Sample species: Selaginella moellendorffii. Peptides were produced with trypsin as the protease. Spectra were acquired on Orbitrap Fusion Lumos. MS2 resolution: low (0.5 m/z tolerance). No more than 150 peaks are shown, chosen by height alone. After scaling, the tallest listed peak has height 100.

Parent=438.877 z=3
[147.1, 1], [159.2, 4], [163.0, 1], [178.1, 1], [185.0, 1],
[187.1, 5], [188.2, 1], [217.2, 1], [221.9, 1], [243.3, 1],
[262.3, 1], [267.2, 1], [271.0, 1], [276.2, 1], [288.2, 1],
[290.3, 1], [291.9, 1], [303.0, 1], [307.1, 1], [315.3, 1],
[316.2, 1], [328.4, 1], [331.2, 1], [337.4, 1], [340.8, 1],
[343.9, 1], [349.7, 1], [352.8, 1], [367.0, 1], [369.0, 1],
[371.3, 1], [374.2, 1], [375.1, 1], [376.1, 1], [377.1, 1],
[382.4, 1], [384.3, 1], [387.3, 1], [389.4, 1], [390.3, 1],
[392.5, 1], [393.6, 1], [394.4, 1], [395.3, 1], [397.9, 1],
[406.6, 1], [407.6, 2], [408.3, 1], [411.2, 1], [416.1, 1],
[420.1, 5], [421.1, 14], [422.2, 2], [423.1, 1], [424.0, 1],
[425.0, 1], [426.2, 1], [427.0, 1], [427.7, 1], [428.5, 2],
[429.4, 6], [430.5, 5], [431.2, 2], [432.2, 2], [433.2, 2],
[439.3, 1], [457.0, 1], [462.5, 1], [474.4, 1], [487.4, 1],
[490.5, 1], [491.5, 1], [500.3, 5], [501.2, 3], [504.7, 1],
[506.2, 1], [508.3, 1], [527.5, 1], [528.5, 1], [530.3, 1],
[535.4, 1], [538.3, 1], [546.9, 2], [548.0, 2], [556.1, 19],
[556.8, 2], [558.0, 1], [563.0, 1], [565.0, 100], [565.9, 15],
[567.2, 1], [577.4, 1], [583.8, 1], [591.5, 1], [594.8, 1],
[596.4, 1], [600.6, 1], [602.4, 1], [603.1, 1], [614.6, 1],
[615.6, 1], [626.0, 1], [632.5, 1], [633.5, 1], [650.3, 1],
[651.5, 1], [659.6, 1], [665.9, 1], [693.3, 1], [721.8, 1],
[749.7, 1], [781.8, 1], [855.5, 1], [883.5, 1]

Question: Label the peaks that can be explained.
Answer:
  500.3 y8++
  565.0 y9++ +E
  187.1 b2 +SV
  159.2 a2
  556.1 y9-H2O++ or y9-NH3++

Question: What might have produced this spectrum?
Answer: {"SVEVDEDHKEK": 0.98}

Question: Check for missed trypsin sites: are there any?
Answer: Yes, 1; the enzyme did not cut after K9.

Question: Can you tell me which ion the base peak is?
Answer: At m/z 565.0 the ion is y9++, which denotes the last 9 residues (EVDEDHKEK), charge 2+.

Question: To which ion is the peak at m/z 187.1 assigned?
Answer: m/z 187.1, ion b2, the first 2 residues (SV), charge 1+.